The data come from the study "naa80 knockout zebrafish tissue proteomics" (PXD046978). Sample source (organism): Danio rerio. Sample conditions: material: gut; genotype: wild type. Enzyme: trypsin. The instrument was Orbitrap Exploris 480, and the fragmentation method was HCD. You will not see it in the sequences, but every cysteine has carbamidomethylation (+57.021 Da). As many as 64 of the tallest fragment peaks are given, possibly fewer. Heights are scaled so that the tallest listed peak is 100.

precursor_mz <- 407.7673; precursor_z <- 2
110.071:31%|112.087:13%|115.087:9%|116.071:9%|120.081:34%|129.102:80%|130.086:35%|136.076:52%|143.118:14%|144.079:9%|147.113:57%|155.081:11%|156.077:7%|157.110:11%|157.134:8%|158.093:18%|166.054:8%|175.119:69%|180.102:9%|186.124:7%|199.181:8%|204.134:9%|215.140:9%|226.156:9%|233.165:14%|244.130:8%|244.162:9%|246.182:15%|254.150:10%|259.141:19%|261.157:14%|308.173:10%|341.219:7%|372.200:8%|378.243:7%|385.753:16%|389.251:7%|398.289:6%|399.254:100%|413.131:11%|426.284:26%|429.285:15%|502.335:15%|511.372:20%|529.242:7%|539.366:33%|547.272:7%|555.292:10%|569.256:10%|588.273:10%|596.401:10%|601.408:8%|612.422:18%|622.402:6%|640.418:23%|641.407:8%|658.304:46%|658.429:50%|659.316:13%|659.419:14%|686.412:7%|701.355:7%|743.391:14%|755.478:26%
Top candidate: RGVIITR
Confidence in the match: almost certain
Formula: C35H67N13O9
Calculated mass: 813.5185 Da
Mass error: +1.9 ppm
Explained intensity: 38%
Bond coverage: 6 of 6
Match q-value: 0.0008
Protein: Sucrase-isomaltase, intestinal (si, A0AC58HWA7)
Organism: Danio rerio
Matched peaks: y1 at 175.119 | y3 at 389.251 | y4 at 502.335 | y5 at 601.408 | y6 at 658.429 | b4 at 426.284 | b5 at 539.366 | b6 at 640.418 | y1-18 at 157.110 | y1-17 at 158.093 | y2-17 at 259.141 | y6-17 at 641.407 | b6-18 at 622.402 | a4 at 398.289 | a5 at 511.372 | a6 at 612.422 | precursor-17(2+) at 399.254 | imm(R-17) at 112.087